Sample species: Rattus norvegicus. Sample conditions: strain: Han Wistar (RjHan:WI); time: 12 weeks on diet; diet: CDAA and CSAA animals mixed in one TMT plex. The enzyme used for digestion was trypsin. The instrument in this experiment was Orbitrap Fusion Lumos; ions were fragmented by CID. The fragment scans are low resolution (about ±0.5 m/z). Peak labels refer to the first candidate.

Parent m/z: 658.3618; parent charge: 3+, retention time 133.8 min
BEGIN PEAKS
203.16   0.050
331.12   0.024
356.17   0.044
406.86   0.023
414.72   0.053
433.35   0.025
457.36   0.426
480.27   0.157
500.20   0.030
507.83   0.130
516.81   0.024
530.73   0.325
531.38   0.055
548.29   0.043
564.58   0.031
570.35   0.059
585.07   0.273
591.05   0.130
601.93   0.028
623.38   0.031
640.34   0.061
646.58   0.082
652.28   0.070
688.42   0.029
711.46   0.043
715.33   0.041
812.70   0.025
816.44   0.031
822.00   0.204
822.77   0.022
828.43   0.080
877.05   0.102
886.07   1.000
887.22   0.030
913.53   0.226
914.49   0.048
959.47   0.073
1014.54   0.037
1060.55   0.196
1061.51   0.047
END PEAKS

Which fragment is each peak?
y2 +PS (203.16), y3 +Q (331.12), y4 +K(+229.16) (688.42), y5 +Q (816.44), y6 +P (913.53), y6^2 (457.36), y7 +T (1014.54), y7^2 (507.83), b4 (715.33), b5 +L (828.43), b6 +M (959.47), b6^2 (480.27), b7 +T (1060.55), b7^2 (530.73), b10^2 +PQK(+229.16) (822.00), b11^2 +Q (886.07), b11-H2O^2 (877.05), y6+i (914.49), b7+i (1061.51)

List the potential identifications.
1. (+229.16)-EVEQLMTPQK(+229.16)QPS, 0.99

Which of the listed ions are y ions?
y2, y3, y4, y5, y6 and y7.